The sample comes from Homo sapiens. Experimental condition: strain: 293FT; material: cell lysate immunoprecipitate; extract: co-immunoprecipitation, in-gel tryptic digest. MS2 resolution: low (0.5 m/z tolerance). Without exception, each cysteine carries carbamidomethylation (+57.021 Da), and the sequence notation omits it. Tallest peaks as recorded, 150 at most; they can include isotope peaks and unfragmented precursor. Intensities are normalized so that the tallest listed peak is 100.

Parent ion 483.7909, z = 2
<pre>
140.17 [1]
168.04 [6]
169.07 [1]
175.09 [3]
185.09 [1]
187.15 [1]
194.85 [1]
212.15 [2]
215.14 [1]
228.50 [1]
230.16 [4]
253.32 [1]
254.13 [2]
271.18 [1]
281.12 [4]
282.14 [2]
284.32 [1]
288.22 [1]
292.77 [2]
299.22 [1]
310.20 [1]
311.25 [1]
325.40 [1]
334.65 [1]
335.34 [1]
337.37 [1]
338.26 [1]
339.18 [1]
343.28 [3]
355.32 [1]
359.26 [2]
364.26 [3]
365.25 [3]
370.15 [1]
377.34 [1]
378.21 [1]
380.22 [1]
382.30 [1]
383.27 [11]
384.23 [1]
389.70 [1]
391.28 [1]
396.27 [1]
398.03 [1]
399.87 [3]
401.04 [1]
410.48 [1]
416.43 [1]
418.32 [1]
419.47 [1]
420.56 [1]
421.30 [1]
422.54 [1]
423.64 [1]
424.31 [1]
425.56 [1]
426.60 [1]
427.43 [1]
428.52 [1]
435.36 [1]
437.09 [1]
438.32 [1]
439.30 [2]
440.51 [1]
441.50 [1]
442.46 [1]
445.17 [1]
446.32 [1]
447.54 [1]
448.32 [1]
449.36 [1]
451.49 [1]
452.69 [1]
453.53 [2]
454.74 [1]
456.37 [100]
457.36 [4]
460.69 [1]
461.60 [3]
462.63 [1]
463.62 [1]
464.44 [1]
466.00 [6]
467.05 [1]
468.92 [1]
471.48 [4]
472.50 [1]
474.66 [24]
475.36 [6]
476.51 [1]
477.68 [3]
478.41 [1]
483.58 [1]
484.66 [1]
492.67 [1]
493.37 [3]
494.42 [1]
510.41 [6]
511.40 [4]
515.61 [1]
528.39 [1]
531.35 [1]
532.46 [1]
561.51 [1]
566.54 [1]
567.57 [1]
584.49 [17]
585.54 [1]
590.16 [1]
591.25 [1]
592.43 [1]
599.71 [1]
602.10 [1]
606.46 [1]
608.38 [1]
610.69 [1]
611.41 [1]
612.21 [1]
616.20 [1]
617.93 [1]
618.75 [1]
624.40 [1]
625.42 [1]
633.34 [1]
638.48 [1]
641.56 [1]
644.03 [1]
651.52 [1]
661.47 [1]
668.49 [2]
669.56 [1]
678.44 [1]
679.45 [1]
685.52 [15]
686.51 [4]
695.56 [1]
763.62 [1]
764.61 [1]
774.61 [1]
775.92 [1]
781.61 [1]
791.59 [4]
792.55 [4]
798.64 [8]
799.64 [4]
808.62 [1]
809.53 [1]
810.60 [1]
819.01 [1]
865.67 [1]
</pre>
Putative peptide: [Ammonia-loss]-QGITKPAIR
Probability: 0.99
Chemical formula: C43H75N13O12
Precursor error: +1.5 ppm
Share of listed intensity explained: 66%
Bond coverage: 6 of 8
From protein: Histone H4 (H4C1, P62805)
Species: Homo sapiens
Observed mass: 965.567 Da
Stretches of unproven order: Q1-G2, A7-I8
Matched peaks:
175.09 y1
343.28 y6++
359.26 y3
365.25 b4-H2O
383.27 b4
384.23 b4 isotope
399.87 y7++
439.30 y4-NH3
456.37 y4
457.36 y4 isotope
474.66 precursor-H2O++
493.37 b5-H2O
494.42 b5-H2O isotope
511.40 b5
584.49 y5
585.54 y5 isotope
668.49 y6-NH3
669.56 y6-NH3 isotope
685.52 y6
686.51 y6 isotope
792.55 b8
798.64 y7
799.64 y7 isotope